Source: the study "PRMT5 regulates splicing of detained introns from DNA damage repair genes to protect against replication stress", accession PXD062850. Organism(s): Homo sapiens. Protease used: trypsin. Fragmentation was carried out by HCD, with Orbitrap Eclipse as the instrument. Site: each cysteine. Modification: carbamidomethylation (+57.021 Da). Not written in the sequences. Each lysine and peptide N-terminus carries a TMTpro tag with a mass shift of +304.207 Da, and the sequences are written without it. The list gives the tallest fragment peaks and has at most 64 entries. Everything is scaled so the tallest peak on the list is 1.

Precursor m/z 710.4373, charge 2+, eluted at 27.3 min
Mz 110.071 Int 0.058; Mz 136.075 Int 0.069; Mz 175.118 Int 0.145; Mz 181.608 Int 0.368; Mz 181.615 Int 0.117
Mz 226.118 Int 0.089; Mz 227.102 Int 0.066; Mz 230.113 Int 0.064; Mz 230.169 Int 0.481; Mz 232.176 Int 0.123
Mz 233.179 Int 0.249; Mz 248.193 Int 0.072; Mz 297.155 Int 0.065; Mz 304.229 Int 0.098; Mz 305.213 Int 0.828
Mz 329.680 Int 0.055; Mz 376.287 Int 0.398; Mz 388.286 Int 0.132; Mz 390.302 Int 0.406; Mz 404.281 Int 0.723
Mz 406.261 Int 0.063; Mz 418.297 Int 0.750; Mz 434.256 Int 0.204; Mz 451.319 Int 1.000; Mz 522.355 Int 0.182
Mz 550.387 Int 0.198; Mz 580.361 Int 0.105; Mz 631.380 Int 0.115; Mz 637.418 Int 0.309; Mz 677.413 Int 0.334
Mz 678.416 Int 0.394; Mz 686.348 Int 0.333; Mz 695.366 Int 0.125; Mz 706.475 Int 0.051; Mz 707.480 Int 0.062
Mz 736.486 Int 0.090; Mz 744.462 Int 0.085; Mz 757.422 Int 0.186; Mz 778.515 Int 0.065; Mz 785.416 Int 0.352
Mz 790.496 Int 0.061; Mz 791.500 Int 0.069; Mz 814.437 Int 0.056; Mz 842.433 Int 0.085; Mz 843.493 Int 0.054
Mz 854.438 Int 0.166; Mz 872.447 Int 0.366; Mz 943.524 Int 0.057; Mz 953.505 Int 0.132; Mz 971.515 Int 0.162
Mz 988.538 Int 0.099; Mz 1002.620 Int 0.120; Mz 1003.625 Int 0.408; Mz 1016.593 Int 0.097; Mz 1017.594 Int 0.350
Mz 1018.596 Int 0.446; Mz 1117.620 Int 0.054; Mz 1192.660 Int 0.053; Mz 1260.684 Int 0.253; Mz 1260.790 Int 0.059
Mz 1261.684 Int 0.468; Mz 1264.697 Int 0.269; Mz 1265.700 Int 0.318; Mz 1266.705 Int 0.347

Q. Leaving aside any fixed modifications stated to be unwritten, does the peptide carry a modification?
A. Nope.

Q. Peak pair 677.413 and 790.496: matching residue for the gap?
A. A residue mass of 113.084, that of leucine or isoleucine (L/I), matches the observed gap of 113.083.

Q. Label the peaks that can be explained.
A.
y1 451.319
y2 580.361
y3 677.413
y4 790.496
y6 1016.593
b1 404.281
a1 376.287
intact tag 305.213

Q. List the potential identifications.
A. VPELPEK (prob. 0.95)